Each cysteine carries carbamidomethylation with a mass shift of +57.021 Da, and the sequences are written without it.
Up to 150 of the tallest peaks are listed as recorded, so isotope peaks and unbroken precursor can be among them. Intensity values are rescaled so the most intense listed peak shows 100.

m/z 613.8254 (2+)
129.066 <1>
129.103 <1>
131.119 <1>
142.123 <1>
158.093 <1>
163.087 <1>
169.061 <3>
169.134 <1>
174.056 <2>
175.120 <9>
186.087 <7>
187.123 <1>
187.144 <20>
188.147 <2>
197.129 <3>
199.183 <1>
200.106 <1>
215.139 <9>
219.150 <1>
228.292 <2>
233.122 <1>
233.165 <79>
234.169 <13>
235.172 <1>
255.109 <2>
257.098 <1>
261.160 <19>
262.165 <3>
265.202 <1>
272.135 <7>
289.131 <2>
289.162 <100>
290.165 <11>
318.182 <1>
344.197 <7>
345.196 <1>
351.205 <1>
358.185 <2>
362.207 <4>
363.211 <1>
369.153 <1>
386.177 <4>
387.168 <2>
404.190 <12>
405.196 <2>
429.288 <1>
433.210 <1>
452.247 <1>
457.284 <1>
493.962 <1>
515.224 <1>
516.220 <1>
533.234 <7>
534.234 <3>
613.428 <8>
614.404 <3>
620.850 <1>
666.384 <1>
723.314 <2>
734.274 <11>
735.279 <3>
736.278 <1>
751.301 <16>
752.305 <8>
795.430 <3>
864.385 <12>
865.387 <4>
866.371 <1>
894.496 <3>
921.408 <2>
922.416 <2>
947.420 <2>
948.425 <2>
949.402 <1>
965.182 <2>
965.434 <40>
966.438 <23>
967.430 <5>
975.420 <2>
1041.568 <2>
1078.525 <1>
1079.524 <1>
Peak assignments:
351.205	y3
452.247	y4
666.384	y6
795.430	y7
894.496	y8
1041.568	y9
186.087	b2
129.103	y1-H2O
169.061	b2-NH3
158.093	a2
Best hit: GQFVETLTGFK
ID confidence: 0.90
Elemental formula: C57H87N13O17; Calculated mass: 1225.6343 Da; Intensity explained: 5%; Bonds covered: 6 of 10; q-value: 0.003; Protein match: Phosphoglucomutase-2 (A0A8R2AMJ2); Observed mass: 1225.636 Da; Stretches of unproven order: G1-Q2, T6-L7, G9-K11

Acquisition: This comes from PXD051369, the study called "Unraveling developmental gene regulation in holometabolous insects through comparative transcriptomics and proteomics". Species of origin: Bombyx mori. Recorded for this sample: material: whole animal; time: egg, freshly laid (white); stage: egg. The protease used was trypsin. Acquisition details: instrument Orbitrap Exploris 480, fragmentation HCD.